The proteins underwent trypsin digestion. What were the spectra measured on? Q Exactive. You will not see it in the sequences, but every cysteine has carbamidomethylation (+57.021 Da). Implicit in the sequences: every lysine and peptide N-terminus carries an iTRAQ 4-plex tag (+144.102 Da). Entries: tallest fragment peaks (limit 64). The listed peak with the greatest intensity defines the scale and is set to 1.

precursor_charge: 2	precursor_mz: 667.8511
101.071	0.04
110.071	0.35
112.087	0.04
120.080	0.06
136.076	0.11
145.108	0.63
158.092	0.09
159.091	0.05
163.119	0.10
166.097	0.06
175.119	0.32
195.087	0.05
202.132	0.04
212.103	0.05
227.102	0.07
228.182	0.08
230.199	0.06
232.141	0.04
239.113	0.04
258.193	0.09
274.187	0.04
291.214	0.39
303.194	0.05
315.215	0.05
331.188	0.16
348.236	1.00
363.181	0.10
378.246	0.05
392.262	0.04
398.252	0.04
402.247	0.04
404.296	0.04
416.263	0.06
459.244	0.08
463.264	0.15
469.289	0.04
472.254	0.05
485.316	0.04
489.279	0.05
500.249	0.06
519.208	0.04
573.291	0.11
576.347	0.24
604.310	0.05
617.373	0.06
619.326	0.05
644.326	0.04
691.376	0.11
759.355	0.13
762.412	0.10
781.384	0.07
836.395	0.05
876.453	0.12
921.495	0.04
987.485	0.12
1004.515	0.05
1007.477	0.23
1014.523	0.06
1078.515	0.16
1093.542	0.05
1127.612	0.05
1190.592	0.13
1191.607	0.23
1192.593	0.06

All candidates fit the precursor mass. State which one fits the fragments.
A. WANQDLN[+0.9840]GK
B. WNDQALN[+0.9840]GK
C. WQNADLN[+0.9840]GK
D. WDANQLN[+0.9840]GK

C, sequence WQNADLN[+0.9840]GK.

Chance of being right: 99%
Fragment ions:
m/z 101.07: immonium Q
m/z 145.11: tag ion
m/z 159.09: immonium W
m/z 274.19: y1-NH3
m/z 291.21: y1
m/z 303.19: a1
m/z 331.19: b1
m/z 348.24: y2
m/z 459.24: b2
m/z 463.26: y3
m/z 573.29: b3
m/z 576.35: y4
m/z 644.33: b4
m/z 691.38: y5
m/z 759.36: b5
m/z 762.41: y6
m/z 876.45: y7
m/z 987.49: y8-NH3
m/z 1004.52: y8